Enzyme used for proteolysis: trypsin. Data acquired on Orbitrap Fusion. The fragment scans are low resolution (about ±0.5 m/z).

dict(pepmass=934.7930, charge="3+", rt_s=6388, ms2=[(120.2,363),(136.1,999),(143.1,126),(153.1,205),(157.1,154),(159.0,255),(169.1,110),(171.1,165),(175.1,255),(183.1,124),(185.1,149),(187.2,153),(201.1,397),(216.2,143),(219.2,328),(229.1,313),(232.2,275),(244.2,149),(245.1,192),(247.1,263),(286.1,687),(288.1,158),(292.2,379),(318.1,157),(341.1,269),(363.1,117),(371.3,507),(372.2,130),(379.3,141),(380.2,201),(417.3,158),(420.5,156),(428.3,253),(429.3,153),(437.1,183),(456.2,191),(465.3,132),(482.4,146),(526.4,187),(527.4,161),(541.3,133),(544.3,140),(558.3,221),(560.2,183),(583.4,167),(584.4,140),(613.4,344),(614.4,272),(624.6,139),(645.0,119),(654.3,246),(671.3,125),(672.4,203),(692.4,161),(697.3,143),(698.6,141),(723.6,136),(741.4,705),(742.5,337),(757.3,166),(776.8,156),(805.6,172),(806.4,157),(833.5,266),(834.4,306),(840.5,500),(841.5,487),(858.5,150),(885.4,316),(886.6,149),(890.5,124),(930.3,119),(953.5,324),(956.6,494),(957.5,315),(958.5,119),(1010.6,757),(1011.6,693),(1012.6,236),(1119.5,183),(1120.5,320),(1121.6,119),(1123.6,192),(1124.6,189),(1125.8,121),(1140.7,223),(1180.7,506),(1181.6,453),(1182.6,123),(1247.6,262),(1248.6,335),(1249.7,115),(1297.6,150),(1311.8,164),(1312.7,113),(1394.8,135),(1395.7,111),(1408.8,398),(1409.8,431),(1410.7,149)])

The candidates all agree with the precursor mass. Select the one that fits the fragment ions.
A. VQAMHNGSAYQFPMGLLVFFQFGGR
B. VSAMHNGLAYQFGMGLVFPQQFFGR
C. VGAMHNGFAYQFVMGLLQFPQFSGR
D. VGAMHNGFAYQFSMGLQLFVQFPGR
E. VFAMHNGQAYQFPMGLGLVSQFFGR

E: VFAMHNGQAYQFPMGLGLVSQFFGR.

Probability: 99%
Ion assignments: imm(Y) (136.1), y(9) (1010.6), y(6) (741.4), y(6)^2 (371.3), y(11) (1180.7), y(7) (840.5), b(9) (956.6), y(11) iso1 (1181.6), y(13) iso1 (1409.8), y(13) (1408.8), imm(F) (120.2), y(6) iso1 (742.5), a(2) (219.2), y(8) (953.5), b(8) (885.4), b(9) iso1 (957.5), y(2) (232.2), b(2) (247.1), b(11) (1247.6), y(1) (175.1), y(5) (654.3), a(5) (558.3), y(10) (1123.6), y(4) (526.4), b(10) (1119.5), b(7) (757.3), y(12) (1311.8), b(3) (318.1), y(3) (379.3), b(11)^2 (624.6), b(12) (1394.8), y(12) iso1 (1312.7), b(12) iso1 (1395.7)